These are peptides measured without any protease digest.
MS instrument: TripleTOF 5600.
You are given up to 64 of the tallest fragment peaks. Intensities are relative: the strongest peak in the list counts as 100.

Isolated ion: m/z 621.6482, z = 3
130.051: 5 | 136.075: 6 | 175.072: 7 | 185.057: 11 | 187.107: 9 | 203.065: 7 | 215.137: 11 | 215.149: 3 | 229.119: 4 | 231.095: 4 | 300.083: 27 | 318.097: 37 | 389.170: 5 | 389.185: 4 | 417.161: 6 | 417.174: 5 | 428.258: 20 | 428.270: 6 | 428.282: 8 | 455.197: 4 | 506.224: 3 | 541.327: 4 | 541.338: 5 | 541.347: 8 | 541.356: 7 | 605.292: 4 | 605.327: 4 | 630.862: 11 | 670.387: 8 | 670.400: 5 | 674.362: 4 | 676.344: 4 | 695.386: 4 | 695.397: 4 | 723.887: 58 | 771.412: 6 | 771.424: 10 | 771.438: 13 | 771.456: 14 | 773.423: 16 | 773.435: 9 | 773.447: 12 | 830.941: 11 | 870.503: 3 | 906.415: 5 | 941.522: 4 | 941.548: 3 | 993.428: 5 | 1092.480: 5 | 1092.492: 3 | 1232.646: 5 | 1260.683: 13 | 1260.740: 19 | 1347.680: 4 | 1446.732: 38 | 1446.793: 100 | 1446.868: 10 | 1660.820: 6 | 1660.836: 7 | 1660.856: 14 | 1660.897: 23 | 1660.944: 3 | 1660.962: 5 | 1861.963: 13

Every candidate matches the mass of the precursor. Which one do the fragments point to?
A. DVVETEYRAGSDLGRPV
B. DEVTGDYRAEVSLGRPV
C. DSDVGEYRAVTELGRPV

Best fit: C

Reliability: near certain
Annotation: 1446.793 [y13], 723.887 [y13++], 318.097 [b3], 300.083 [b3-H2O], 428.258 [y4], 773.423 [y14++], 1660.856 [y15], 771.438 [y7], 1260.683 [y11], 830.941 [y15++], 185.057 [b2-H2O], 215.137 [y2], 630.862 [y11++], 670.387 [y6], 541.347 [y5], 203.065 [b2], 175.072 [a2], 136.075 [imm(Y)], 417.161 [b4], 389.170 [a4], 993.428 [b9], 231.095 [int TE], 695.386 [y12++], 941.548 [y9], 870.503 [y8], 1092.492 [b10]